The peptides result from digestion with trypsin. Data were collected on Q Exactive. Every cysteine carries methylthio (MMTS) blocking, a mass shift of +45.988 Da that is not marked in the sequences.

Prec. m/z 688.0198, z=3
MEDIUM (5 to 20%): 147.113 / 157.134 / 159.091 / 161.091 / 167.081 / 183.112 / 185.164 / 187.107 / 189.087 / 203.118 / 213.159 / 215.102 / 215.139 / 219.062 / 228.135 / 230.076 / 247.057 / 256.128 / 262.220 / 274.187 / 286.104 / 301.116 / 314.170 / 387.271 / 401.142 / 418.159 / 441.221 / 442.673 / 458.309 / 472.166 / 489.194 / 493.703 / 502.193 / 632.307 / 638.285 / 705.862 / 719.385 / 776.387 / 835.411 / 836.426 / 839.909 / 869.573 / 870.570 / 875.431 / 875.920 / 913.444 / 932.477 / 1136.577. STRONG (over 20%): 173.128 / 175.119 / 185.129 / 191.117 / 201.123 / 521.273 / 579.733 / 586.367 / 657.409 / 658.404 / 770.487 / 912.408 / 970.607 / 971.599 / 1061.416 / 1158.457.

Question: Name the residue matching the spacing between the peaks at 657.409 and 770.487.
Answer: Between the peaks lies a gap of 113.078, matching leucine or isoleucine (L/I), for which the residue mass is 113.084.

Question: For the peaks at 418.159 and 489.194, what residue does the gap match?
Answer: Between the peaks lies a gap of 71.035, matching alanine (A), for which the residue mass is 71.037.

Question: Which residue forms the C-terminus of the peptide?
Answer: Arginine, written R.

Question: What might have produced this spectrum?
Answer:
1. TSDNAGDGTTTATVLAQAIVR - confident

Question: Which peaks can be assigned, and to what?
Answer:
mz,ion
161.091,a(2)
175.119,y(1)
189.087,b(2)
230.076,int(GDG)
274.187,y(2)
286.104,b(3)-H2O
301.116,int(DNA)
387.271,y(3)
418.159,b(4)
458.309,y(4)
472.166,b(5)-NH3
489.194,b(5)
586.367,y(5)
657.409,y(6)
770.487,y(7)
970.607,y(9)

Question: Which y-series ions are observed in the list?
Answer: y1, y2, y3, y4, y5, y6, y7 and y9.

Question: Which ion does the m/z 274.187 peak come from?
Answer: It is y(2) at m/z 274.187: the last 2 residues (VR), charge 1+.

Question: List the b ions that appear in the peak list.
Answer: b2, b4 and b5.

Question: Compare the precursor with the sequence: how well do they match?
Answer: The m/z calculates to 688.0186, so the error is +1.8 ppm.